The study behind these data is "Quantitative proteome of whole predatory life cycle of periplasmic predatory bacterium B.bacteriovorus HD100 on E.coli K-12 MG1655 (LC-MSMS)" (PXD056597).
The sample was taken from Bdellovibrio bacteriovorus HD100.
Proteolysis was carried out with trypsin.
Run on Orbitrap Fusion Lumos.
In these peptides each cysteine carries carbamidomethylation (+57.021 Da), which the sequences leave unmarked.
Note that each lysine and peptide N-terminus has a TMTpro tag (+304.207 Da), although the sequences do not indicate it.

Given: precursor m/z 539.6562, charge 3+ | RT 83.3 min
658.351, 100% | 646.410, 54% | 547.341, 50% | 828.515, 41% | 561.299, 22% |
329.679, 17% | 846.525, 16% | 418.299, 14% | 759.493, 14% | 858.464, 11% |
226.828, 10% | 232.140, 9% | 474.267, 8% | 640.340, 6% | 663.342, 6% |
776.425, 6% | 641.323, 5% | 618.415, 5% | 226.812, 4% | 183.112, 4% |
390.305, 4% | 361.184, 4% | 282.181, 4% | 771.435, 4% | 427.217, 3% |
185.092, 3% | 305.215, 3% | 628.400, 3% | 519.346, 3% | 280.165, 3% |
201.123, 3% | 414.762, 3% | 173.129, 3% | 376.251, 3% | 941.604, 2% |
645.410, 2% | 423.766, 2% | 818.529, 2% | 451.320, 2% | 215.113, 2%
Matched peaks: y6 (658.351), b3 (646.410), b2 (547.341), b5-H2O (828.515), y5 (561.299), y6 2+ (329.679), b5 (846.525), b1 (418.299), b4 (759.493), y8 (858.464), y2 (232.140), y4 (474.267), y6-H2O (640.340), y6-NH3 (641.323), a3 (618.415), internal LS-H2O (183.112), a1 (390.305), y3 (361.184), y7 (771.435), internal PSIE (427.217), internal PS (185.092), intact tag (305.215), b3-H2O (628.400), a2 (519.346), internal LS (201.123), internal LS-CO (173.129), b6-H2O (941.604), a5 (818.529), y2-NH3 (215.113)
Top candidate: IEVLSIPSIEGR
Confidence in the match: firm, 99%
PTMs: only the fixed ones
Molecular formula: C66[13C]7H126N16[15N]2O22
Mass error: -0.1 ppm
Share of listed intensity explained: 91%
Bonds covered: 10 of 11
Organism: Bdellovibrio bacteriovorus
Precursor neutral mass: 1615.947 Da
Order taken from the database: G11-R12